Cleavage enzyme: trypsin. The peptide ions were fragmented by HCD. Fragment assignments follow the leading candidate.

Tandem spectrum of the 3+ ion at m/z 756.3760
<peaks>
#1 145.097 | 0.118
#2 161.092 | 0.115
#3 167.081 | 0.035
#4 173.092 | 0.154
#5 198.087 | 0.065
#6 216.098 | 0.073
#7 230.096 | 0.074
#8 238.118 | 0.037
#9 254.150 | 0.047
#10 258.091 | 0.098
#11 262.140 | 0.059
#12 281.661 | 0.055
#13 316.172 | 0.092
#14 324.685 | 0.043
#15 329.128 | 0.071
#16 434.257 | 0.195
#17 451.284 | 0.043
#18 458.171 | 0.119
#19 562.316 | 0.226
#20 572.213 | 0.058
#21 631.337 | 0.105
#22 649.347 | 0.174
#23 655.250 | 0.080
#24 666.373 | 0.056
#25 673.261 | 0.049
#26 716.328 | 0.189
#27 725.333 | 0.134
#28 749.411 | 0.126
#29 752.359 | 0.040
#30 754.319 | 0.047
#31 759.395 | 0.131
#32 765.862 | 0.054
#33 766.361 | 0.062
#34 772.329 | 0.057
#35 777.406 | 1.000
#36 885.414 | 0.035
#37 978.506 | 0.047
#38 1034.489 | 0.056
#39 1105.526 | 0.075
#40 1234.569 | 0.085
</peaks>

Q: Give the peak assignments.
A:
- y2, 161.092
- y3, 262.140
- b1, 434.257
- b2, 562.316
- b3, 649.347
- b4, 777.406
- b6, 1034.489
- b7, 1105.526
- b8, 1234.569
- b3-H2O, 631.337
- b4-H2O, 759.395
- a4, 749.411
- internal TA-CO, 145.097
- internal TA, 173.092
- internal QS-H2O, 198.087
- internal QS, 216.098
- internal PC(cam)-CO, 230.096
- internal PC(cam), 258.091
- internal PC(cam)A, 329.128
- internal PC(cam)AE, 458.171
- internal PC(cam)AEN, 572.213
- internal PC(cam)AENT, 673.261

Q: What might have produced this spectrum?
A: (tmtpro)-EQSQPC(cam)AENTVLSSGLTAA, probability 99%